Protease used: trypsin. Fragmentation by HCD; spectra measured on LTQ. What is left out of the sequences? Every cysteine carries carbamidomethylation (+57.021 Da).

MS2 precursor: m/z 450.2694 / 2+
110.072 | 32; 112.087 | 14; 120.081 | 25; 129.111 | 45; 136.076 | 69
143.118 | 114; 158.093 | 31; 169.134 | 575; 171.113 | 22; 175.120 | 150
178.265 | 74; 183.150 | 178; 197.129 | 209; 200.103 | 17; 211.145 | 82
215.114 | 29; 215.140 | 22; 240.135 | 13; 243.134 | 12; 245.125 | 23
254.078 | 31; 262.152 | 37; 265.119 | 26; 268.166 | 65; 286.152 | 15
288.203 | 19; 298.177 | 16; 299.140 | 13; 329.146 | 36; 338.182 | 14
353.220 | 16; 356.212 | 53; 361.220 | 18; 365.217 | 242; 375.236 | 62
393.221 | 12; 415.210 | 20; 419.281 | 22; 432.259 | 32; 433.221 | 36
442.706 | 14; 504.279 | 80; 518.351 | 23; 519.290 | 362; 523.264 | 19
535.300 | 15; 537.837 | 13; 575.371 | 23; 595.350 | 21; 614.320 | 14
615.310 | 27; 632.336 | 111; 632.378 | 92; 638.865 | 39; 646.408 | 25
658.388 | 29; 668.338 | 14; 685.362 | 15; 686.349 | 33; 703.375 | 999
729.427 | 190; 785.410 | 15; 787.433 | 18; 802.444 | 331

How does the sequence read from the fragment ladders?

The precursor m/z of 450.2694 at charge 2+ translates to a neutral mass of 898.524 Da.

y ions: C-terminus first, starting mass water plus a proton (19.018):
y1 175.120: +156.102 = R
y2 262.152: +87.032 = S
y3 361.220: +99.068 = V
y4 432.259: +71.039 = A
y5 519.290: +87.031 = S
y6 632.378: +113.088 = L/I
y7 729.427: +97.049 = P
The last y ion falls 170.10 short of MH+, which corresponds to a gap that may be A + V, or G + L/I (this step gives no order)

Reading from the N-terminal end, the b series starts at a proton (1.007):
b2 171.113: +170.106 = a gap that may be A + V, or G + L/I (this step gives no order)
b3 268.166: +97.053 = P

Reading, N- to C-terminus: [gap 170.106]PLSAVSR (unresolved stretches are given as masses). L is written for L/I.

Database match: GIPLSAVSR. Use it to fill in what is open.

170.106 Da is GI, whose residues add up to 170.106.
Whole peptide: calculated 898.524 Da, measured 898.524.

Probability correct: 99%
Ions assigned:
- 519.290: y5
- 365.217: y7++
- 729.427: y7
- 175.120: y1
- 143.118: a2
- 632.378: y6
- 268.166: b3
- 356.212: y7-H2O++
- 262.152: y2
- 432.259: y4
- 158.093: y1-NH3
- 245.125: y2-NH3
- 171.113: b2
- 361.220: y3
- 298.177: internal-PLS
- 112.087: imm. R-NH3